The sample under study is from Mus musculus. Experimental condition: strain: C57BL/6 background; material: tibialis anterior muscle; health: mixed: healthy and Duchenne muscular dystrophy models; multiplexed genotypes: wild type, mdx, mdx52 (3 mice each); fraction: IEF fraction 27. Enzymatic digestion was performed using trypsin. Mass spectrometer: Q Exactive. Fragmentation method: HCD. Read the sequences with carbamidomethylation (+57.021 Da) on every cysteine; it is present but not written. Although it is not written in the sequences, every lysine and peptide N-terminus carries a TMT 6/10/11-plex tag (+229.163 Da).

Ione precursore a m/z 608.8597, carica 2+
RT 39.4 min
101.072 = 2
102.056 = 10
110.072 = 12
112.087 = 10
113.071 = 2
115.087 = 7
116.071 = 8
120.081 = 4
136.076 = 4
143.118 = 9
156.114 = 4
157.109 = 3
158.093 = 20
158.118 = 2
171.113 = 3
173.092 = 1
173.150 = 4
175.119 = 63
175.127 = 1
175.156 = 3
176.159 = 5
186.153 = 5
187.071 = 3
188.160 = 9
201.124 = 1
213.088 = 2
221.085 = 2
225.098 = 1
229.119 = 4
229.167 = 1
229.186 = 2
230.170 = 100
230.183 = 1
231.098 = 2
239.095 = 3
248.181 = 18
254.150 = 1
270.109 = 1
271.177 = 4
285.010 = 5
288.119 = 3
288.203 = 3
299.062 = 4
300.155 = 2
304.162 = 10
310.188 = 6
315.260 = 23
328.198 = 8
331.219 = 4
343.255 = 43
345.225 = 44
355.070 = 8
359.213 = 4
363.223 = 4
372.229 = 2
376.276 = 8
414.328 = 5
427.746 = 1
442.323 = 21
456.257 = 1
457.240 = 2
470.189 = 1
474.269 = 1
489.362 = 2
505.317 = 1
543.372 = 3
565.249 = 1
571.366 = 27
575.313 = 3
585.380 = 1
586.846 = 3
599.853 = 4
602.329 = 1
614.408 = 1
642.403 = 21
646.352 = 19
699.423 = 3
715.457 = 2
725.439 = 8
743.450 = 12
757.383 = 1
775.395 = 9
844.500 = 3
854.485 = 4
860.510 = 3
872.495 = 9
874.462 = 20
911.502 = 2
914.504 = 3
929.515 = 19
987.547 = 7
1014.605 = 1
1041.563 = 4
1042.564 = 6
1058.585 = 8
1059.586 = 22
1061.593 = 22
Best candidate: LVEATEGLR - 0.99
PTMs: only the fixed ones | Chemical formula: C50[13C]4H94N13[15N]O17 | Monoisotopic mass: 1215.7026 Da | Precursor mass error: +1.9 ppm | Intensity explained: 69% | Bonds covered: 8 of 8 | From protein: Laminin subunit beta-2 (Lamb2, Q61292) | Species: Mus musculus | Precursor neutral mass: 1215.705 Da | Order taken from the database: none
Peaks accounted for: immonium E (102.056), immonium R-NH3 (112.087), internal-GL-CO (143.118), y1-H2O (157.109), y1-NH3 (158.093), internal-GL (171.113), internal-AT (173.092), y1 (175.119), internal-EG (187.071), internal-VE-CO (201.124), internal-TE-H2O (213.088), internal-VE (229.119), tag ion (230.170), internal-TE (231.098), internal-TEG-H2O (270.109), y2-NH3 (271.177), internal-TEG (288.119), y2 (288.203), internal-VEA (300.155), a1 (315.260), y3-NH3 (328.198), b1 (343.255), y3 (345.225), a2 (414.328), b2 (442.323), y4-H2O (456.257), y4-NH3 (457.240), y4 (474.269), a3 (543.372), b3 (571.366), y5 (575.313), prec-H2O²⁺ (599.853), a4 (614.408), b4 (642.403), y6 (646.352), a5 (715.457), b5-H2O (725.439), b5 (743.450), y7-H2O (757.383), y7 (775.395), a6 (844.500), b6-H2O (854.485), b6 (872.495), y8 (874.462), b7-H2O (911.502), b7 (929.515)